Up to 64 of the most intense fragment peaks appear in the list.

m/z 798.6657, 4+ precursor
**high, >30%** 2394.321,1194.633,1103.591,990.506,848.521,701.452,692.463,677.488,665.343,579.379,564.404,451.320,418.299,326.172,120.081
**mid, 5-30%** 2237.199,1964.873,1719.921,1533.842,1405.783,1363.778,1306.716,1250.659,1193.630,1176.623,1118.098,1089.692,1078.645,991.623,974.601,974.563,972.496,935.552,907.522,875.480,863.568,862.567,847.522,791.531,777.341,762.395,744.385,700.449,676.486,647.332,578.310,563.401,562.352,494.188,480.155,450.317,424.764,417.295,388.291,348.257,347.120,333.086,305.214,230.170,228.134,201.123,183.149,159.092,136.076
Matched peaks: y1 at 451.320, b7 at 990.506, b4 at 665.343, imm(F) at 120.081, y2 at 579.379, y3 at 692.463, b8 at 1103.591, PID internal at 326.172, b9 at 1250.659, b6 at 875.480, y2-NH3 at 562.352, y5 at 862.567, b3 at 578.310, b4-H2O at 647.332, a1 at 348.257, y4 at 791.531, C(+57.02)GD internal at 333.086, b5 at 762.395, whole tag at 305.214, FC(+57.02)GD internal at 480.155, b7-H2O at 972.496, y7 at 1078.645, b5-H2O at 744.385, IS internal at 201.123, y10 at 1363.778
Putative peptide: (+304.21)-ASDSPIDLFC(+57.02)GDFVGDISEAVIQK(+304.21) - confident, 99%
PTMs: a TMTpro tag on the N-terminus, carbamidomethylation on C10 and a TMTpro tag on K24
Molecular formula: C129[13C]14H225N29[15N]4O46S
Calculated mass: 3190.6353 Da
Intensity explained: 48%
From protein: Guanine deaminase (Gda, Q9WTT6)
Residues: 404-427
Taxon: Rattus norvegicus
Neutral mass: 3190.634 Da
Stretches of unproven order: A1-D3, C10-V14, G15-I17, S18-E19

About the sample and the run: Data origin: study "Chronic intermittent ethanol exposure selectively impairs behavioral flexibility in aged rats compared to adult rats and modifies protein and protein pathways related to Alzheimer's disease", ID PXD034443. The sample originates from Rattus norvegicus. The sample: material: hippocampus; time: aged (70 weeks old at start); tmt mix: ethanol gavage and water gavage rats; fraction: 24. Digested with trypsin. The mass spectrometer used for acquisition was Q Exactive HF.